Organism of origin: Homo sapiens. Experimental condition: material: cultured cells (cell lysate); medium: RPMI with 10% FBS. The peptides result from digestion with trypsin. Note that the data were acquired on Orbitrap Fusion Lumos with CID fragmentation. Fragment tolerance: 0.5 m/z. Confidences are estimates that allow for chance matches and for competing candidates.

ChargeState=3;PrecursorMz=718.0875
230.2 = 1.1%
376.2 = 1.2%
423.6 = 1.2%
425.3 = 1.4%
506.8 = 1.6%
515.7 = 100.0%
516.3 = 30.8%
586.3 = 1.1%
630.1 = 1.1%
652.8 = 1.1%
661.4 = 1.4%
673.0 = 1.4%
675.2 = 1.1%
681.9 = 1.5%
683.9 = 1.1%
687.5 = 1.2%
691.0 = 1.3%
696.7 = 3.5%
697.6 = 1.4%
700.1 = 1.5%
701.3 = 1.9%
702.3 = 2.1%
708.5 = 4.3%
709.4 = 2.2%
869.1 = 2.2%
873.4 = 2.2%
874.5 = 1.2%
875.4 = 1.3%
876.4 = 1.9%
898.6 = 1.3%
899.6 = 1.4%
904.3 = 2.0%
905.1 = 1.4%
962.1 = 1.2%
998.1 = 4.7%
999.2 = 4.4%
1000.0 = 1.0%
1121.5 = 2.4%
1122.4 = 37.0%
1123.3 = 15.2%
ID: (+229.16)-WYEWLDPSIK(+229.16)K(+229.16), near certain
Formula: C96[13C]12H161N18[15N]3O24 | Theoretical neutral mass: 2151.2337 Da | Mass error: +3.2 ppm | Cleavages seen: 3 of 10 | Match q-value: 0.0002 | Protein: Cell division cycle 5-like protein (CDC5L, Q99459) | Neutral mass: 2151.241 Da
Assigned peaks: 515.7 [y5^2] | 708.5 [b3] | 709.4 [b3 13C] | 869.1 [y10^2] | 1122.4 [b6] | 1123.3 [b6 13C]